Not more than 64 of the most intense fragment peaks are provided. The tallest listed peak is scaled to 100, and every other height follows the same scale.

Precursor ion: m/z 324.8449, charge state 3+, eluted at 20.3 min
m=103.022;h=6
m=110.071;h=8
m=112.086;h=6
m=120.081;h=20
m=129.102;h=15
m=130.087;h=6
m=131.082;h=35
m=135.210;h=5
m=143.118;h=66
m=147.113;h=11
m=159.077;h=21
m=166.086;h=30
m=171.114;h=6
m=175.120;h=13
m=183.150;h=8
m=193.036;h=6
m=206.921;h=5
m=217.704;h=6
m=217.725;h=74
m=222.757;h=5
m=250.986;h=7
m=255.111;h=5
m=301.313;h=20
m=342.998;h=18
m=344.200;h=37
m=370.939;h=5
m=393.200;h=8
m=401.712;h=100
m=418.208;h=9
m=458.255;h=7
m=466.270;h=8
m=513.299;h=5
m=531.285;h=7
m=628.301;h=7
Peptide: GLDRINER
Match confidence: 99%
Molecular formula: C39H69N15O14
Mass error: -2.0 ppm
Share of listed intensity explained: 43%
Backbone bonds with an ion: 6 of 7
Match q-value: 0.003
What each peak is: 401.71 y6++, 143.12 a2, 344.20 y5++, 175.12 y1, 418.21 y3, 393.20 y6-NH3++, 458.26 y7++, 531.29 y4, 171.11 b2, 112.09 imm. R-NH3

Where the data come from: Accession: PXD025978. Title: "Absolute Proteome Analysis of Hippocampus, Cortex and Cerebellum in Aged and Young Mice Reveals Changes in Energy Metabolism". Sample organism: Mus musculus. Sample details: strain: C57BL/10J; extract: SDS lysate, MED FASP LysC and trypsin digest. The proteins had been digested by trypsin. Instrument = Q Exactive HF; fragmentation = HCD.